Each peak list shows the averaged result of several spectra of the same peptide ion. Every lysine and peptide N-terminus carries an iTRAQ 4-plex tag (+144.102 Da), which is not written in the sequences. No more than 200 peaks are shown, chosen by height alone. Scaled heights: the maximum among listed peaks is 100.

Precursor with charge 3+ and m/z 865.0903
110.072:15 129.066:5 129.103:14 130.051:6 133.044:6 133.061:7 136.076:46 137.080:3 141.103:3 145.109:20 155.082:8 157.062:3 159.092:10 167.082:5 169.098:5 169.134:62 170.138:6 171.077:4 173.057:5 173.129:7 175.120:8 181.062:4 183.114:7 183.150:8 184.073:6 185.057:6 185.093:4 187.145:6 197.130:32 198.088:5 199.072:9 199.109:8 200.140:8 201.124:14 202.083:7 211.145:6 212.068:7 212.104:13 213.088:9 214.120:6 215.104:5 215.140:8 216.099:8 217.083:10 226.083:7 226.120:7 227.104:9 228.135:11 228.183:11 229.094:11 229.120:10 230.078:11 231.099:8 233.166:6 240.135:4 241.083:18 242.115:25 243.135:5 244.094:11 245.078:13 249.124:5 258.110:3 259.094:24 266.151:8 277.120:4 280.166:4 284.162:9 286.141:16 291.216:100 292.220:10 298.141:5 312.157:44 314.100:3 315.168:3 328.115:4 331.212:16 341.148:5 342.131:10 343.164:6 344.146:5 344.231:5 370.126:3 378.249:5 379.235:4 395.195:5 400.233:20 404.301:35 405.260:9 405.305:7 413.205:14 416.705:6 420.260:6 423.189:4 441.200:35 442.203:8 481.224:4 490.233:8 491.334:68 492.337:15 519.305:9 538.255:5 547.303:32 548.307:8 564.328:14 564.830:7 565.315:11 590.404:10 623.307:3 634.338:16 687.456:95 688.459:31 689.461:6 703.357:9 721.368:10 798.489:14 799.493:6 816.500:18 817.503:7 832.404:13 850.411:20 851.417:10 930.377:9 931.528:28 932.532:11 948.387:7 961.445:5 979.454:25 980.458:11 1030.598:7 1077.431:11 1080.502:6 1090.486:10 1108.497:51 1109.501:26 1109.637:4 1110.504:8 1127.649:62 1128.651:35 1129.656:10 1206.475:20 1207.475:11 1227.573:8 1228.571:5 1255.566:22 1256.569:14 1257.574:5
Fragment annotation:
| m/z | ion |
|---|---|
| 291.216 | y1 +K |
| 404.301 | y2 +L |
| 491.334 | y3 +S |
| 590.404 | y4 +V |
| 687.456 | y5 +P |
| 344.231 | y5^2 |
| 816.500 | y6 +E |
| 931.528 | y7 +D |
| 1030.598 | y8 +V |
| 1127.649 | y9 +P |
| 564.328 | y9^2 |
| 331.212 | b2 +SV |
| 565.315 | b4 +SF |
| 948.387 | b7 +S(+79.97)SE |
| 1077.431 | b8 +E |
| 1206.475 | b9 +E |
| 798.489 | y6-H2O |
| 1109.637 | y9-H2O |
| 400.233 | b3-H2O |
| 547.303 | b4-H2O |
| 634.338 | b5-H3PO4 |
| 721.368 | b6-H3PO4 |
| 850.411 | b7-H3PO4 |
| 930.377 | b7-H2O |
| 979.454 | b8-H3PO4 |
| 1108.497 | b9-H3PO4 |
| 1255.566 | b10-H3PO4 |
| 169.134 | int. PV-CO |
| 173.129 | int. SL-CO |
| 183.114 | int. SL-H2O |
| 183.150 | int. IP-CO |
| 197.130 | int. PV |
| 199.072 | int. SE-H2O |
| 199.109 | int. EP-CO |
| 201.124 | int. SL |
| 211.145 | int. IP |
| 215.104 | int. VD |
| 217.083 | int. SE |
| 227.104 | int. EP |
| 231.099 | int. EE-CO |
| 241.083 | int. EE-H2O |
| 245.078 | int. DE |
| 249.124 | int. EF-CO |
| 259.094 | int. EE |
| 266.151 | int. PVS-H2O |
| 277.120 | int. EF |
| 284.162 | int. PVS |
| 312.157 | int. PVD |
| 342.131 | int. DEP |
| 344.146 | int. VDE |
| 413.205 | int. EPVS |
| 441.200 | int. PVDE |
| 538.255 | int. PVDEP |
| 145.109 | cleaved tag |
| 170.138 | int. PV-CO+i |
| 292.220 | y1+i |
| 405.305 | y2+i |
| 442.203 | int. PVDE+i |
| 492.337 | y3+i |
| 548.307 | b4-H2O+i |
| 564.830 | y9^2+i |
| 688.459 | y5+i |
| 689.461 | y5+2i |
| 799.493 | y6-H2O+i |
| 817.503 | y6+i |
| 851.417 | b7-H3PO4+i |
| 932.532 | y7+i |
| 980.458 | b8-H3PO4+i |
| 1109.501 | b9-H3PO4+i |
| 1110.504 | b9-H3PO4+2i |
| 1128.651 | y9+i |
| 1129.656 | y9+2i |
| 1207.475 | b9+i |
| 1256.569 | b10-H3PO4+i |
| 1257.574 | b10-H3PO4+2i |
Top candidate: SVSFS(+79.97)SEEEFIPVDEPVSLK
P(correct): 0.65
Other candidates: SVS(+79.97)FSSEEEFIPVDEPVSLK, 0.25; SVSFSS(+79.97)EEEFIPVDEPVSLK, 0.05

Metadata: Sample from Plasmodium falciparum. Which fragmentation method? HCD.